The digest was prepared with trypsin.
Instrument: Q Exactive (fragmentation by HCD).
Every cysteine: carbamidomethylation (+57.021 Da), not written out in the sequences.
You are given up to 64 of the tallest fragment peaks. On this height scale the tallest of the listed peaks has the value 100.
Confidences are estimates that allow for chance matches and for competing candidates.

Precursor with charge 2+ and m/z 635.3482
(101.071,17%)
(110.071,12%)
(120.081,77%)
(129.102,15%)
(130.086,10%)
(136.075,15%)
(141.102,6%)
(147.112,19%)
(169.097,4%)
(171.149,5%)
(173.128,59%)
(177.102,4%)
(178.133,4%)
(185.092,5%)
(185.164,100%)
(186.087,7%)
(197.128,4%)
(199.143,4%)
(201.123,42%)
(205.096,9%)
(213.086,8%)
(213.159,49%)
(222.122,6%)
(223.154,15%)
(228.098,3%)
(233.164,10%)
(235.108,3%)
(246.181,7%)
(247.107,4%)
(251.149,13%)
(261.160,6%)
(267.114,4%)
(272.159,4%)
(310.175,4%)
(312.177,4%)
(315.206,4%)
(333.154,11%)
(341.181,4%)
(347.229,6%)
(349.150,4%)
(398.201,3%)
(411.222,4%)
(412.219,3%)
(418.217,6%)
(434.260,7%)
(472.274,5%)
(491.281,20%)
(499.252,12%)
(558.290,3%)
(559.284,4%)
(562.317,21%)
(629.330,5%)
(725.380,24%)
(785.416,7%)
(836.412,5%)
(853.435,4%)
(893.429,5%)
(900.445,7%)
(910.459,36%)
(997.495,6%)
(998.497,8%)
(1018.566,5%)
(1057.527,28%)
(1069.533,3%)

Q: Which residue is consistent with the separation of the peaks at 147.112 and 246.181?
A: The gap equals 99.069 and corresponds to valine (V), which has a residue mass of 99.068.

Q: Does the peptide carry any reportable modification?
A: Nope.

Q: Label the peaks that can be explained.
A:
- 147.112: y1
- 246.181: y2
- 347.229: y3
- 434.260: y4
- 491.281: y5
- 562.317: y6
- 725.380: y7
- 853.435: y8
- 910.459: y9
- 1057.527: y10
- 213.159: b2
- 129.102: y1-H2O
- 130.086: y1-NH3
- 836.412: y8-NH3
- 418.217: y8-H2O++
- 893.429: y9-NH3
- 185.164: a2
- 173.128: internal TV-CO
- 177.102: internal FG-CO
- 186.087: internal GQ
- 201.123: internal TV
- 205.096: internal FG
- 233.164: internal LF-CO
- 235.108: internal YA
- 261.160: internal LF
- 333.154: internal FGQ
- 349.150: internal GQY
- 101.071: imm(Q)
- 120.081: imm(F)
- 136.075: imm(Y)

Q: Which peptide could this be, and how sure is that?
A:
  VLFGQYAGSTVK [confident]

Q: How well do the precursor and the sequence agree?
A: +4.2 ppm, based on a calculated m/z of 635.3455.

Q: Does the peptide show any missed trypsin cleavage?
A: No, none.

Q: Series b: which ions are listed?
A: b2.